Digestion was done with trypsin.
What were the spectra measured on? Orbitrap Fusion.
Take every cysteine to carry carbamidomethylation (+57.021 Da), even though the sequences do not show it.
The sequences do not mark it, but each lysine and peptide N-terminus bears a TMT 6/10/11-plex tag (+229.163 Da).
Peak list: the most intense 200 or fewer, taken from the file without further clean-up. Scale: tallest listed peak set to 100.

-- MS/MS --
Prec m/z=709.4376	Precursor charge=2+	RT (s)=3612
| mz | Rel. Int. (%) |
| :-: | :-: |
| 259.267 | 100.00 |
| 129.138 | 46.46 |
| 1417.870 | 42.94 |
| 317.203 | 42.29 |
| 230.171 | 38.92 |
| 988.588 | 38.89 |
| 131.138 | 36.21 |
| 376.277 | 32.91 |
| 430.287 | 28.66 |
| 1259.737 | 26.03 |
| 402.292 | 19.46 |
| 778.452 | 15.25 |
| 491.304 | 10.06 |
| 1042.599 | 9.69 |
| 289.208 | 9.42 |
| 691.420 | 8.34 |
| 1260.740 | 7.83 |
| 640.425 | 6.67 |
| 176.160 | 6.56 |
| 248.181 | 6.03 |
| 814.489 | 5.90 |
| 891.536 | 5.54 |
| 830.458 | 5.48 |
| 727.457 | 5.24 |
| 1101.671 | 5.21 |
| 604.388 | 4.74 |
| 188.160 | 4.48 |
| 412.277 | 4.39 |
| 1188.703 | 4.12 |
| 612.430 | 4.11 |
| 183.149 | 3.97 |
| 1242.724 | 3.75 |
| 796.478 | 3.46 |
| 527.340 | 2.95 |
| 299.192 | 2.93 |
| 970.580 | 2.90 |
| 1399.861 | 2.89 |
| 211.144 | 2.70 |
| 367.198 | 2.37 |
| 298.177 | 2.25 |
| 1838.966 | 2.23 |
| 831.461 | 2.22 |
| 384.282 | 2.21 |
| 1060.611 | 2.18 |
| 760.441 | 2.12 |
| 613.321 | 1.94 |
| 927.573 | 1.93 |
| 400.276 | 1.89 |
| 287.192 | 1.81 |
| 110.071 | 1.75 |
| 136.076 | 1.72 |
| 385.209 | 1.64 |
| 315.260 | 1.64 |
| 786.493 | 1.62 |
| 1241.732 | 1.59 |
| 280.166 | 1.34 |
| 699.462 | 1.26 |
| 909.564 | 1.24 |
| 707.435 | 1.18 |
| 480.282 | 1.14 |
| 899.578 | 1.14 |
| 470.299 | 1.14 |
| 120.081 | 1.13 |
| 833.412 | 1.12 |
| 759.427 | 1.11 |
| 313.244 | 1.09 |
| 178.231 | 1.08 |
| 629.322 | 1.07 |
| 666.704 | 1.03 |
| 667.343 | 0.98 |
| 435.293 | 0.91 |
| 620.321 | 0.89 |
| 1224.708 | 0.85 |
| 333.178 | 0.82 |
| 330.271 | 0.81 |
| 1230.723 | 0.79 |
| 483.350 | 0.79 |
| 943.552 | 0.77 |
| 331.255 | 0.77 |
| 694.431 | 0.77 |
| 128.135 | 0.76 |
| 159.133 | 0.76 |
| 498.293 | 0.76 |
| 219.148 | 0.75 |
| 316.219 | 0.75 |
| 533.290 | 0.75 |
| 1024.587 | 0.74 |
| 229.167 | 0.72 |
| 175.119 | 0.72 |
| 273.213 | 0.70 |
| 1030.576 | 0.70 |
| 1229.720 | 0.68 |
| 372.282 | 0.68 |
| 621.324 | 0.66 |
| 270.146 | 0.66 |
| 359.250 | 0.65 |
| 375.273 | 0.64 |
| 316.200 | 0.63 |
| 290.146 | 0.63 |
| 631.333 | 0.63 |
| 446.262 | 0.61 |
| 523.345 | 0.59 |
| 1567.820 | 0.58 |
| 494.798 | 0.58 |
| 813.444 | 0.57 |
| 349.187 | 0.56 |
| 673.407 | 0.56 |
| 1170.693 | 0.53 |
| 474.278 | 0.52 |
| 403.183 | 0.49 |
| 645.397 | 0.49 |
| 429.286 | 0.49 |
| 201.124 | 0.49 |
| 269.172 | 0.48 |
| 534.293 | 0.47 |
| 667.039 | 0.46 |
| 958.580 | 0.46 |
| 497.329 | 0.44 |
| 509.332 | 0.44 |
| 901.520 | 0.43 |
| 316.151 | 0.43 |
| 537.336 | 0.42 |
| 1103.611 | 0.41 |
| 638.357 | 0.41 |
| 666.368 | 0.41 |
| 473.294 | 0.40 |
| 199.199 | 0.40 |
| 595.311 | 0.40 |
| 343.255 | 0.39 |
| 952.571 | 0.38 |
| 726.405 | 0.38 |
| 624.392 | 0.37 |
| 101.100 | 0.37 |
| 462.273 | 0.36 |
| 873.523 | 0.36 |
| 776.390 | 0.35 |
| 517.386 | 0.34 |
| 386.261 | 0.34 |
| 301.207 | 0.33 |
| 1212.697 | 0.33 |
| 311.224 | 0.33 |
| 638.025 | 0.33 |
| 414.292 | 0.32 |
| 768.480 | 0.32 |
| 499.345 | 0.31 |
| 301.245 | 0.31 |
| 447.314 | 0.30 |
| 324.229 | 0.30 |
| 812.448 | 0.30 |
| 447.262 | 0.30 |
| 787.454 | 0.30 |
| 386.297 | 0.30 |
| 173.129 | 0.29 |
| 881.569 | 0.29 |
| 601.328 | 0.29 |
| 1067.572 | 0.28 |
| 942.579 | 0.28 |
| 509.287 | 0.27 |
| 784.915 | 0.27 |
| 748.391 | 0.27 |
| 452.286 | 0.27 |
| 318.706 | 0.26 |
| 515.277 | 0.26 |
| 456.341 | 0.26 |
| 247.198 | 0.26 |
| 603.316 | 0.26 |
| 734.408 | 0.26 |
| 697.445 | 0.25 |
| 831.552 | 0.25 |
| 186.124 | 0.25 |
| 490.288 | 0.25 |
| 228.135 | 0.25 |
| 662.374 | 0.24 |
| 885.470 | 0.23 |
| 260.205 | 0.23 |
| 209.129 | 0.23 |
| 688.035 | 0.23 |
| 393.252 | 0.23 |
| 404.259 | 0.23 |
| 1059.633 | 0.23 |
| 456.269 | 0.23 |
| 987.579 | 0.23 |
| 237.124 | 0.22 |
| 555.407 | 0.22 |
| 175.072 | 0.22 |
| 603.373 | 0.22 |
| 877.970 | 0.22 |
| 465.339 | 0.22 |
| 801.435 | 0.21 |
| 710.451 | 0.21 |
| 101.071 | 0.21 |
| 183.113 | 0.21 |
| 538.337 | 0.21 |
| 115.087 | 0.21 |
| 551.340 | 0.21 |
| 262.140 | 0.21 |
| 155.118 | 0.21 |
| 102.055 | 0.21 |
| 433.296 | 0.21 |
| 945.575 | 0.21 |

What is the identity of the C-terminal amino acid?
Lysine, K.

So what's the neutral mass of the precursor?
1416.861 Da, where the mass equals 2 times (m/z − 1.00728).

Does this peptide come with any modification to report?
No modifications to list.

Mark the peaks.
mz,ion
129.138,reporter
1417.870,precursor
317.203,b1
230.171,intact tag
988.588,y7
131.138,reporter
376.277,y1
430.287,b2
402.292,a2
778.452,y5
491.304,y2
1042.599,b8
289.208,a1
691.420,y4
640.425,b4
814.489,b6
891.536,y6
727.457,b5
1101.671,y8
604.388,y3
412.277,b2-H2O
612.430,a4
183.149,internal-LP-CO
796.478,b6-H2O
527.340,b3
970.580,y7-H2O
211.144,internal-LP
298.177,internal-PLS
760.441,y5-H2O
613.321,internal-PLSSID
927.573,b7
385.209,internal-PLSS
786.493,a6
280.166,internal-PLS-H2O
699.462,a5
909.564,b7-H2O
899.578,a7
128.135,reporter
498.293,internal-PLSSI
1024.587,b8-H2O
359.250,y1-NH3
494.798,y7^2
673.407,y4-H2O
474.278,y2-NH3
403.183,internal-SSID
201.124,internal-LS
509.332,b3-H2O
316.151,internal-SID
473.294,y2-H2O
873.523,y6-H2O
499.345,a3
324.229,internal-LPL
173.129,internal-LS-CO
175.072,internal-SS
183.113,internal-LS-H2O
551.340,y8^2

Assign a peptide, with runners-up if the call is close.
SLPLSSIDK (confidence 99%)

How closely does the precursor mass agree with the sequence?
The m/z should be 709.4370 in theory, so the error is +0.9 ppm.